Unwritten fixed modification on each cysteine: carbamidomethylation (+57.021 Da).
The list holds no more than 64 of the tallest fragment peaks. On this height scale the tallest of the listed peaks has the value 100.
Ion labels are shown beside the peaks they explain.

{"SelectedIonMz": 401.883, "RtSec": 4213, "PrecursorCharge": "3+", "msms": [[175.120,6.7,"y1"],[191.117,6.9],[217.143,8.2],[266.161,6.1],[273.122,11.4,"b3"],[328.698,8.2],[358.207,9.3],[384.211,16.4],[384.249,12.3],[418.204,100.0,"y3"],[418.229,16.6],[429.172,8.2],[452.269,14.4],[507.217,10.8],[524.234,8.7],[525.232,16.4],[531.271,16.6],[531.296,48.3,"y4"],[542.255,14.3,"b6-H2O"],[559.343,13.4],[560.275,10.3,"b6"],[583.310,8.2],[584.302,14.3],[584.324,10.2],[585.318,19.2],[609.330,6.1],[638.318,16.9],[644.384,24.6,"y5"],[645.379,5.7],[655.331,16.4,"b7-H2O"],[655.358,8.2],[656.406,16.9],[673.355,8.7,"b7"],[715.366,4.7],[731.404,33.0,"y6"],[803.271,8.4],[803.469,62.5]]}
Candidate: TGNLSSLINER
P(correct): 0.99
Mods: none
Elemental formula: C49H86N16O19
Neutral mass: 1202.627 Da

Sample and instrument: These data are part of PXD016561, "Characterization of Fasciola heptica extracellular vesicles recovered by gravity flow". Species: Fasciola hepatica. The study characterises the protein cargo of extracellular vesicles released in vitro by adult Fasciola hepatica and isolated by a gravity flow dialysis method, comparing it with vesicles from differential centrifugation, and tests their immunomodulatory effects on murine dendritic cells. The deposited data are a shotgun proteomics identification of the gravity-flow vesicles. Recorded for this sample: material: extracellular vesicles from excretory-secretory products; time: adult stage, 5 h culture; extract: gravity flow dialysis isolation. Digestion: trypsin.